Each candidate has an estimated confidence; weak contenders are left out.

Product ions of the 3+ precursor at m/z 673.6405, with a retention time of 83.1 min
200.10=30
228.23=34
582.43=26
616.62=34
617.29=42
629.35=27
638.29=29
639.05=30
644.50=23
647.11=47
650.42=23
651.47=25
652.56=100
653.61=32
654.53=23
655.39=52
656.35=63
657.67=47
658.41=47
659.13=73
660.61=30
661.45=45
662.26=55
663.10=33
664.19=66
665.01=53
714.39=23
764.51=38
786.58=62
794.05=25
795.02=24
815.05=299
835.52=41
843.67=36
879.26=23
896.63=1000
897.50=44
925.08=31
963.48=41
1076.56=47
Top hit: (cam)-GLYGGSSYVDFLC(cam)C(cam)VHK
P(correct): 0.35
Other candidates: n/a
Annotated peaks: y15²⁺ at 896.63 | y14²⁺ at 815.05 | y13²⁺ at 786.58 | y7 at 963.48 | b2 at 228.23 | a2 at 200.10 | y11²⁺ at 714.39

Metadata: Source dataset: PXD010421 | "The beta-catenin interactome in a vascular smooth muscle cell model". The biological material was derived from Rattus norvegicus. Experimental condition: strain: A10 (ATCC CRL-1476); material: aortic vascular smooth muscle cells; medium: high glucose DMEM with 10% fetal bovine serum; treatment: rabbit serum control pull-down; extract: immunoprecipitate eluate. Cleaved with trypsin. Acquisition: CID on LTQ Orbitrap Elite. Fragments were measured at unit resolution, so match them within 0.5 m/z.